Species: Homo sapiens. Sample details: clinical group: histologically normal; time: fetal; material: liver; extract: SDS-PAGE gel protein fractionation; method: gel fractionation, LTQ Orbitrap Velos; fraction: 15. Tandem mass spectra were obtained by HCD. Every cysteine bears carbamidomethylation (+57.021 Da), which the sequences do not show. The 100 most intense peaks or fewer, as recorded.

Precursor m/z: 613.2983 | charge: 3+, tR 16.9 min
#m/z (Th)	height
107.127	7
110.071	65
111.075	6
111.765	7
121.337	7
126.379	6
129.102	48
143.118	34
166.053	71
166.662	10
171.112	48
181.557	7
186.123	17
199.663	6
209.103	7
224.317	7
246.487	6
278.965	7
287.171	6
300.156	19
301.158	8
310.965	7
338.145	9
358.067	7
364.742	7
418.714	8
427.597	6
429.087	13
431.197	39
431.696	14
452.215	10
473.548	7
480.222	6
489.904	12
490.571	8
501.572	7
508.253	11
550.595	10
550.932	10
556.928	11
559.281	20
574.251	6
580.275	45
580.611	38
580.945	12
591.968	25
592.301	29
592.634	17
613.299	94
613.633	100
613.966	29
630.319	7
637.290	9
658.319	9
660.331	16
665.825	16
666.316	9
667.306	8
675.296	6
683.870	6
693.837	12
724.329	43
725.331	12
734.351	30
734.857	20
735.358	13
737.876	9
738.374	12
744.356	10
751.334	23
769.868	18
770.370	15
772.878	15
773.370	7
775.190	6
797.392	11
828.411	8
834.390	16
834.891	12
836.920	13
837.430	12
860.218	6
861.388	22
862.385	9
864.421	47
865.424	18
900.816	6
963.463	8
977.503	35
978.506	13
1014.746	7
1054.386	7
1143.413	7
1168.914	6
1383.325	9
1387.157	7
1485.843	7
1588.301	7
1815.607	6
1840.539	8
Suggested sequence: VAEAHENIIHGSGATGKM(+15.99) (0.99)
Mods: oxidation on M18
Precursor mass error: -3.1 ppm
Matched intensity: 72%
From protein: Quinone oxidoreductase (CRYZ, Q08257)
Protein positions: 308-325
Species: Homo sapiens
Neutral mass: 1836.873 Da
What each peak is: 166.053 (y1 +M(+15.99)) | 452.215 (y4 +TGK) | 580.275 (y6 +GA) | 667.306 (y7 +S) | 724.329 (y8 +G) | 861.388 (y9 +H) | 431.197 (y9²⁺) | 665.825 (y13²⁺) | 734.351 (y14²⁺ +H) | 769.868 (y15²⁺ +A) | 834.390 (y16²⁺ +E) | 171.112 (b2 +VA) | 300.156 (b3 +E) | 508.253 (b5 +AH) | 637.290 (b6 +E) | 751.334 (b7 +N) | 864.421 (b8 +I) | 977.503 (b9 +I) | 658.319 (b13²⁺) | 693.837 (b14²⁺ +A) | 744.356 (b15²⁺ +T) | 772.878 (b16²⁺ +G) | 836.920 (b17²⁺ +K) | 287.171 (y3-CH4SO) | 660.331 (y8-CH4SO) | 797.392 (y9-CH4SO) | 737.876 (y15-CH4SO²⁺) | 828.411 (b17-NH3²⁺) | 143.118 (a2) | 591.968 (p-CH4SO³⁺) | 613.299 (p³⁺) | 186.123 (internal GK) | 209.103 (internal AH) | 338.145 (internal EAH) | 110.071 (imm. H) | 111.075 (imm. H isotope) | 301.158 (b3 isotope) | 431.696 (y9²⁺ isotope) | 592.301 (p-CH4SO³⁺ isotope) | 592.634 (p-CH4SO³⁺ 2nd isotope) | 613.633 (p³⁺ isotope) | 613.966 (p³⁺ 2nd isotope) | 725.331 (y8 isotope) | 734.857 (y14²⁺ isotope) | 735.358 (y14²⁺ 2nd isotope) | 738.374 (y15-CH4SO²⁺ isotope) | 770.370 (y15²⁺ isotope) | 834.891 (y16²⁺ isotope) | 862.385 (y9 isotope) | 865.424 (b8 isotope) | 978.506 (b9 isotope)